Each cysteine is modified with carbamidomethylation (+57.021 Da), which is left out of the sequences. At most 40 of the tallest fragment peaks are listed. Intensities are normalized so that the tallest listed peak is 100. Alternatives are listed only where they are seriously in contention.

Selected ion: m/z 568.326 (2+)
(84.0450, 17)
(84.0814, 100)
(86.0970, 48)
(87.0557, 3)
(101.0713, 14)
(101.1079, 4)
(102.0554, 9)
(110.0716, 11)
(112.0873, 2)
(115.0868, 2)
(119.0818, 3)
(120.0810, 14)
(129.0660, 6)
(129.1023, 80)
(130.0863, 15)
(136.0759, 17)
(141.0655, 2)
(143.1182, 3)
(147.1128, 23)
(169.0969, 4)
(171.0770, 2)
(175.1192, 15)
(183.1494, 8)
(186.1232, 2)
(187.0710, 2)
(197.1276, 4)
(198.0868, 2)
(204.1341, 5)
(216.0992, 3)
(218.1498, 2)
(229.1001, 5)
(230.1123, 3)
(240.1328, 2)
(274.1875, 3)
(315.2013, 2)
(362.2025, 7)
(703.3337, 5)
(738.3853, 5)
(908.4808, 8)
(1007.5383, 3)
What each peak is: 147.1128 [y(1) +K] | 204.1341 [y(2) +G] | 362.2025 [y(4) +GT] | 738.3853 [y(7) +YNV] | 908.4808 [y(9) +GI] | 129.1023 [y(1)-H2O] | 130.0863 [y(1)-NH3] | 186.1232 [y(2)-H2O] | 101.1079 [a(1)] | 198.0868 [internal GTG-H2O] | 216.0992 [internal GTG] | 84.0814 [imm. K-NH3] | 86.0970 [imm. L/I] | 87.0557 [imm. N] | 136.0759 [imm. Y]
Peptide candidates:
* KVGIYNVGTGK (0.99)
Mods: none; Theoretical neutral mass: 1134.6397 Da; Matched intensity: 69%; Cleavages seen: 5 of 10; Observed mass: 1134.637 Da; Residues whose order the peaks leave open: K1-V2, G3-I4, Y5-V7, G8-T9

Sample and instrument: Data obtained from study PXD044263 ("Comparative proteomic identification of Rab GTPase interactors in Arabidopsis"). Derived from Arabidopsis thaliana. Recorded for this sample: strain: Col-0; material: roots; treatment: naphthyl acetic acid; dose: 5 µM; time: 3 days after treatment (17 days growth); medium: 0.3x Murashige and Skoog, 1% sucrose, liquid; extract: anti-GFP co-immunoprecipitation of crosslinked microsomes. Proteins were proteolysed with trypsin. Spectrometer: Q Exactive.